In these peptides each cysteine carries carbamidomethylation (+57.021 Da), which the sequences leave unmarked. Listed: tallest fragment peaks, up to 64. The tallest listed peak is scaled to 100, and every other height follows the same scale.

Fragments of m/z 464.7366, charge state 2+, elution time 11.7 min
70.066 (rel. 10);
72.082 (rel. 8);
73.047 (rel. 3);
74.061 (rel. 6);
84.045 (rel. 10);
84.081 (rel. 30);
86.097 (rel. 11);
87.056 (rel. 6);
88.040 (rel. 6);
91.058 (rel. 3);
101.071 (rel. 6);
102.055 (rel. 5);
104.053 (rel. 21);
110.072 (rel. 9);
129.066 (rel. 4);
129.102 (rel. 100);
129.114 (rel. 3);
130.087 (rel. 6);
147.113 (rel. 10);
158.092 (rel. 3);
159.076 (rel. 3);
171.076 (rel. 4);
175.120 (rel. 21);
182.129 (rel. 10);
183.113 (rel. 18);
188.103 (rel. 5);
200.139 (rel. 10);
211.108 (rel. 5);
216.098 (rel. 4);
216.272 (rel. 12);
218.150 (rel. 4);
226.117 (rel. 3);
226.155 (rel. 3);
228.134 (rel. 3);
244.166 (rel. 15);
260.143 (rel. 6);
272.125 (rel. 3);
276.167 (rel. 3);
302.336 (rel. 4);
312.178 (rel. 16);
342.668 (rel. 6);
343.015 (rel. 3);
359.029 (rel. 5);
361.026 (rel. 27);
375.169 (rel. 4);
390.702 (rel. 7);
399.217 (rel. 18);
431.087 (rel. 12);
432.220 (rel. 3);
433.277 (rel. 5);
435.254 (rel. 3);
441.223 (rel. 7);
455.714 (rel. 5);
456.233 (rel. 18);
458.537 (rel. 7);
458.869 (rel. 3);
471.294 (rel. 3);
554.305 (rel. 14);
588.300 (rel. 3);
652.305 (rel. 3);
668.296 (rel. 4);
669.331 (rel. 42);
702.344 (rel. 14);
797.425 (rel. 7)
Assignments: {"y1": 175.120, "y2": 312.178, "y3": 441.223, "y4": 554.305, "y5": 669.331, "y6": 797.425, "y6++": 399.217, "b2": 260.143, "b3": 375.169, "y1-NH3": 158.092, "y5-NH3": 652.305, "y6-NH3++": 390.702, "immonium E-H2O": 84.045, "immonium K-NH3": 84.081, "immonium L/I": 86.097, "immonium D": 88.040, "immonium E": 102.055, "immonium M": 104.053, "immonium H": 110.072, "immonium R": 129.114}
Match: MKDIEHR
Match confidence: high, 99%
Formula: C38H65N13O12S | Theoretical neutral mass: 927.4596 Da | Precursor error: -1.1 ppm | Cleavages seen: 6 of 6 | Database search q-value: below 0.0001 | Protein match: non-specific serine/threonine protein kinase (QR46_1624, A0A132NWF2) | Species: Giardia duodenalis | Neutral mass: 927.459 Da | Order taken from the database: none

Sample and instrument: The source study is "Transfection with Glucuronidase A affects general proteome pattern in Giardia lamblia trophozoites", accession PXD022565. The sample material stems from Giardia duodenalis assemblage B. Sample details: strain: WBC6; material: trophozoites; genotype: wild type (untransfected); medium: modified TYI-S-33. The proteins had been digested by trypsin. For these measurements the instrument was Q Exactive HF and fragmentation was done by HCD.